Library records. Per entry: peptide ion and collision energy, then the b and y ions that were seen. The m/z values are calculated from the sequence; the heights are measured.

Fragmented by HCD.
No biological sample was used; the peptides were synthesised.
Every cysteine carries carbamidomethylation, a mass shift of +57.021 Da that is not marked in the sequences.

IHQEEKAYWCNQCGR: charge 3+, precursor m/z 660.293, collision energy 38
[175.119, 14] [y1]
[232.140, 16] [y2]
[251.150, 93] [b2]
[379.209, 18] [b3]
[392.171, 23] [y3]
[397.655, 2] [y6^2]
[490.695, 2] [y7^2]
[500.248, 1] [b8^2]
[508.251, 8] [b4]
[520.230, 24] [y4]
[593.288, 1] [b9^2]
[634.273, 55] [y5]
[637.294, 10] [b5]
[671.793, 7] [y10^2]
[736.314, 3] [y11^2]
[765.389, 3] [b6]
[794.303, 100] [y6]
[800.835, 3] [y12^2]
[836.426, 4] [b7]
[864.865, 4] [y13^2]
[980.383, 68] [y7]
[999.489, 1] [b8]
[1143.446, 49] [y8]
[1214.483, 35] [y9]
[1342.578, 7] [y10]
[1471.620, 5] [y11]
[1600.663, 2] [y12]

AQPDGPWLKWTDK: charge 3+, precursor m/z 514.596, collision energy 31
[147.113, 7] [y1]
[200.103, 30] [b2]
[262.140, 6] [y2]
[363.187, 5] [y3]
[537.293, 3] [y8^2]
[549.267, 9] [y4]
[565.803, 37] [y9^2]
[623.317, 11] [y10^2]
[671.843, 100] [y11^2]
[677.362, 9] [y5]
[790.446, 6] [y6]
[976.525, 3] [y7]
[1073.578, 3] [y8]
[1130.599, 6] [y9]
[1245.626, 4] [y10]

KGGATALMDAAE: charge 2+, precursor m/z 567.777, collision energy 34
[148.060, 100] [y1]
[219.098, 52] [y2]
[243.145, 2] [b3]
[290.135, 2] [y3]
[300.179, 2] [b7^2]
[314.182, 4] [b4]
[365.699, 6] [b8^2]
[415.230, 6] [b5]
[423.213, 11] [b9^2]
[458.731, 3] [b10^2]
[486.267, 23] [b6]
[599.351, 55] [b7]
[730.392, 19] [b8]
[845.419, 61] [b9]
[916.456, 32] [b10]
[987.493, 11] [b11]

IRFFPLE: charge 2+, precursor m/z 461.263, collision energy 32
[148.060, 32] [y1]
[270.192, 4] [b2]
[331.195, 6] [b5^2]
[358.197, 7] [y3]
[417.261, 6] [b3]
[564.329, 100] [b4]
[661.382, 4] [b5]
[774.466, 17] [b6]

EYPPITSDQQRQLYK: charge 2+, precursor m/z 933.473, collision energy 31
[293.113, 5] [b2]
[310.176, 3] [y2]
[738.894, 10] [y12^2]
[787.420, 100] [y13^2]
[868.952, 2] [y14^2]
[963.537, 6] [y7]
[1078.564, 2] [y8]
[1165.596, 5] [y9]
[1266.644, 7] [y10]
[1476.781, 10] [y12]
[1573.833, 3] [y13]

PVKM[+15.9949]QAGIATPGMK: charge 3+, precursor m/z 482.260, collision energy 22
[147.113, 35] [y1]
[197.128, 17] [b2]
[267.141, 4] [y5^2]
[300.662, 4] [b5^2]
[336.181, 43] [b6^2]
[359.202, 6] [y7^2]
[364.692, 14] [b7^2]
[421.234, 57] [b8^2]
[423.231, 5] [y9^2]
[432.228, 42] [y4]
[456.752, 12] [b9^2]
[472.259, 6] [b4]
[507.276, 11] [b10^2]
[533.275, 37] [y5]
[604.312, 100] [y6]
[624.826, 64] [y12^2]
[649.833, 4] [b13^2]
[671.354, 6] [b6]
[674.360, 42] [y13^2]
[717.396, 20] [y7]
[728.376, 14] [b7]
[774.418, 76] [y8]
[841.460, 4] [b8]

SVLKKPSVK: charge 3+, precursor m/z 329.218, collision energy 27
[147.113, 35] [y1]
[187.108, 29] [b2]
[215.637, 14] [y4^2]
[246.181, 4] [y2]
[333.213, 9] [y3]
[343.732, 32] [y6^2]
[400.274, 100] [y7^2]
[430.266, 49] [y4]
[449.808, 8] [y8^2]
[558.361, 65] [y5]
[653.434, 9] [b6]
[686.456, 29] [y6]

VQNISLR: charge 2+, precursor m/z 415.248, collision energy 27
[175.119, 10] [y1]
[228.134, 25] [b2]
[288.203, 4] [y2]
[342.177, 6] [b3]
[365.714, 5] [y6^2]
[375.235, 20] [y3]
[488.319, 15] [y4]
[602.362, 100] [y5]
[730.421, 17] [y6]

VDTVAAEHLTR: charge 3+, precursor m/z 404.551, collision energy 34
[175.119, 18] [y1]
[215.103, 24] [b2]
[263.658, 23] [y4^2]
[276.167, 16] [y2]
[316.150, 9] [b3]
[328.180, 7] [y5^2]
[363.698, 18] [y6^2]
[389.251, 25] [y3]
[399.217, 38] [y7^2]
[448.751, 9] [y8^2]
[499.275, 2] [y9^2]
[526.310, 48] [y4]
[556.788, 1] [y10^2]
[655.352, 30] [y5]
[726.389, 51] [y6]
[797.426, 100] [y7]
[896.495, 11] [y8]

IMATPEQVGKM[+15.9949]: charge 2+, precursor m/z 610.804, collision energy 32
[166.053, 14] [y1]
[245.132, 64] [b2]
[294.148, 7] [y2]
[316.169, 29] [b3]
[351.170, 28] [y3]
[402.700, 29] [y7^2]
[417.217, 11] [b4]
[450.238, 18] [y4]
[453.223, 8] [y8^2]
[554.262, 1] [y10^2]
[578.297, 10] [y5]
[707.339, 6] [y6]
[804.392, 100] [y7]
[905.440, 23] [y8]
[976.477, 53] [y9]
[1107.517, 12] [y10]

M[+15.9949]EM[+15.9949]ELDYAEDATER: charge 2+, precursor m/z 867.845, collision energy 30
[175.119, 14] [y1]
[277.085, 38] [b2]
[304.162, 6] [y2]
[405.209, 9] [y3]
[424.121, 24] [b3]
[476.246, 34] [y4]
[553.163, 24] [b4]
[591.273, 20] [y5]
[666.247, 7] [b5]
[720.316, 26] [y6]
[729.806, 1] [y12^2]
[781.274, 7] [b6]
[791.353, 54] [y7]
[944.338, 1] [b7]
[954.416, 68] [y8]
[1069.443, 100] [y9]
[1182.527, 49] [y10]
[1311.570, 40] [y11]
[1458.605, 12] [y12]

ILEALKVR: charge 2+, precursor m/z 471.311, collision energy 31
[175.119, 10] [y1]
[227.175, 20] [b2]
[274.187, 4] [y2]
[293.705, 5] [y5^2]
[356.218, 5] [b3]
[358.227, 10] [y6^2]
[402.282, 11] [y3]
[414.769, 28] [y7^2]
[427.255, 3] [b4]
[515.366, 13] [y4]
[586.404, 38] [y5]
[715.446, 100] [y6]
[828.530, 30] [y7]

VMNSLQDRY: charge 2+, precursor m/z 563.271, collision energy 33
[182.081, 2] [y1]
[231.116, 18] [b2]
[338.182, 14] [y2]
[345.159, 4] [b3]
[432.191, 2] [b4]
[453.209, 10] [y3]
[581.268, 29] [y4]
[694.352, 20] [y5]
[781.384, 34] [y6]
[895.427, 100] [y7]
[1026.467, 22] [y8]